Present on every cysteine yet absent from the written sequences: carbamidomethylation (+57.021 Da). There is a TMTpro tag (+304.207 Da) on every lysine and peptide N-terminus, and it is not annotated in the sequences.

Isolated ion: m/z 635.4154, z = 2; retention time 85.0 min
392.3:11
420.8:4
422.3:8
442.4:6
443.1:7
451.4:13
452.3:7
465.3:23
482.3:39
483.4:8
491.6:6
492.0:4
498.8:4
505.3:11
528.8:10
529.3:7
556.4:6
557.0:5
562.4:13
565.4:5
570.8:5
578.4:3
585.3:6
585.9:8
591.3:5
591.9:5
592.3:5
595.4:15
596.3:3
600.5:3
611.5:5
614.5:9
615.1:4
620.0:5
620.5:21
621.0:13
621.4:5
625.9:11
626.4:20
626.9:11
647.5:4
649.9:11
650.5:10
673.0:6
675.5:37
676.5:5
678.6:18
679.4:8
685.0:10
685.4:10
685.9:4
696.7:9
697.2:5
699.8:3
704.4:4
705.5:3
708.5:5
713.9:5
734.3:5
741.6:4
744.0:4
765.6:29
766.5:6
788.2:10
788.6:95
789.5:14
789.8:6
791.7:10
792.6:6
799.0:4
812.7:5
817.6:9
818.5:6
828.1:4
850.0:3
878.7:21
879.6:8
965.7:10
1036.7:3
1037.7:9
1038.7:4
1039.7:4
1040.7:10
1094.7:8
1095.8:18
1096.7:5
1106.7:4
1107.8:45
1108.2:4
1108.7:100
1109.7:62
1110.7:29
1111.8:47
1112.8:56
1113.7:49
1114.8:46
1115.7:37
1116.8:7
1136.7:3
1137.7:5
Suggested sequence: SLGILPPLR
Certainty: 0.99
Mods: only the fixed ones
Formula: C53[13C]7H105N13[15N]2O14
Theoretical neutral mass: 1268.8141 Da
Precursor error: +1.7 ppm
Explained intensity: 29%
Backbone bonds with an ion: 6 of 8
Protein: Semaphorin-5A (SEMA5A, F6TR62)
Residues: 197-205
Protein's organism: Macaca mulatta
Order not fixed by the main ion series: P6-L8
Fragment matches:
b1 392.3
y4-NH3 465.3
y4 482.3
y4 13C 483.4
b2 505.3
b3 562.4
y5 595.4
y5 13C 596.3
prec-H2O^2+ 626.4
b4 675.5
b4 13C 676.5
y6 708.5
y7 765.6
y7 13C 766.5
b5 788.6
b5 13C 789.5
y8 878.7
y8 13C 879.6
b8 1095.8
b8 13C 1096.7

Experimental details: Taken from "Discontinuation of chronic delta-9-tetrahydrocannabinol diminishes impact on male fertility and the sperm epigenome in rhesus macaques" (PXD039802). Organism: Macaca mulatta. Recorded for this sample: run type: fraction series; material: seminal fluid; mixed conditions: pre-THC, moderate THC, heavy THC and post-discontinuation samples plus pooled reference. The protease here was trypsin. The experiment used Orbitrap Fusion as its mass spectrometer. Fragments were measured at unit resolution, so match them within 0.5 m/z.